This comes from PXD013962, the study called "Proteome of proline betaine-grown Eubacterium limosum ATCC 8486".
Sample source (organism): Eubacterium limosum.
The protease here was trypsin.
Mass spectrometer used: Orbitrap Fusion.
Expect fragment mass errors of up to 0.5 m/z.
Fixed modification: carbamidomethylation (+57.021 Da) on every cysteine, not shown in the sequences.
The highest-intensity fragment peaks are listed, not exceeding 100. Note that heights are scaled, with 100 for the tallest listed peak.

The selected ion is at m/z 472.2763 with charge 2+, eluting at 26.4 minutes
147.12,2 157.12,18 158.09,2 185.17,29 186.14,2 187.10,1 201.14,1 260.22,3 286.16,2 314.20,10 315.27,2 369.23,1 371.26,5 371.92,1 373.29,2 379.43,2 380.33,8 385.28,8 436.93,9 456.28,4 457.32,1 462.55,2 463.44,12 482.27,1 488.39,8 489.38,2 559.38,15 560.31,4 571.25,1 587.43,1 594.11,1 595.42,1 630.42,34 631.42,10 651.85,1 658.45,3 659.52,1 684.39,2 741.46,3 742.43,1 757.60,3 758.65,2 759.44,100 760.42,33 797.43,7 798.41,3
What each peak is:
mz,ion
157.12,a2
185.17,b2
260.22,y2
314.20,b3
371.26,y7-H2O 2+
373.29,y3
380.33,y7 2+
385.28,b4
436.93,y8 2+
456.28,b5
457.32,b5 M+1
463.44,p-H2O 2+
488.39,y4
489.38,y4 M+1
559.38,y5
560.31,y5 M+1
630.42,y6
631.42,y6 M+1
741.46,y7-H2O
759.44,y7
760.42,y7 M+1
797.43,b8
798.41,b8 M+1
Interpretation: ALEAADILK
Conf.: firm
Runners-up: none
Mods: none | Molecular formula: C42H74N10O14 | Intensity explained: 90% | Bonds covered: 8 of 8 | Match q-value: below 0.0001 | Protein match: Transketolase (B2M23_06035, A0AAC9W2G8) | Measured neutral mass: 942.538 Da